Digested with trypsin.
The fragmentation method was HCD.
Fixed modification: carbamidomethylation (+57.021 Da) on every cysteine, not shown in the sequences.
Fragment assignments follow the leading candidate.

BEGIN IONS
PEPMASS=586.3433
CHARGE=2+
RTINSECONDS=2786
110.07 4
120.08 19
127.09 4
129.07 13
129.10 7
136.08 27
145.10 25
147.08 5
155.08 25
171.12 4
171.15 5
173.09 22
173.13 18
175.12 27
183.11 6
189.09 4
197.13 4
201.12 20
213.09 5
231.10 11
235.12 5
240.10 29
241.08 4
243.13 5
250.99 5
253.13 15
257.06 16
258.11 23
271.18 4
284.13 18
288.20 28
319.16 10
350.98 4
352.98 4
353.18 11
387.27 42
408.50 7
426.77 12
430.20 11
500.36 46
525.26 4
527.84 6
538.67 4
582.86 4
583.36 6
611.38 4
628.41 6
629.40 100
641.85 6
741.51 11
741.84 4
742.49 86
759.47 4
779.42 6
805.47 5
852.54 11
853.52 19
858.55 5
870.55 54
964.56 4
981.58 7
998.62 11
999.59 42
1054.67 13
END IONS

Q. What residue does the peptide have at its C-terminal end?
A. R (arginine).

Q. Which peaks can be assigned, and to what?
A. y1 +R (175.12), y2 +L (288.20), y3 +V (387.27), y4 +I (500.36), y5 +Q(deam) (629.40), y6 +L (742.49), y7 +Q (870.55), y8 +E (999.59), b2 +AT (173.09), b4 +EQ (430.20), y2-NH3 (271.18), y7-NH3 (853.52), y8-H2O (981.58), b2-H2O (155.08), b3-H2O (284.13), a2 (145.10), internal TE-H2O (213.09), internal TE (231.10), internal EQ-H2O (240.10), internal LQ(deam) (243.13), internal EQ (258.11)

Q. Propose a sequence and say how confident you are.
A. ATEQLQ(deam)IVLR
Posterior probability: 0.99
Other candidates: nothing close

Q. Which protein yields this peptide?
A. Importin-4 (IPO4, Q8TEX9), residues 24 to 33.

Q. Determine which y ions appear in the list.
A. y1, y2, y3, y4, y5, y6, y7 and y8.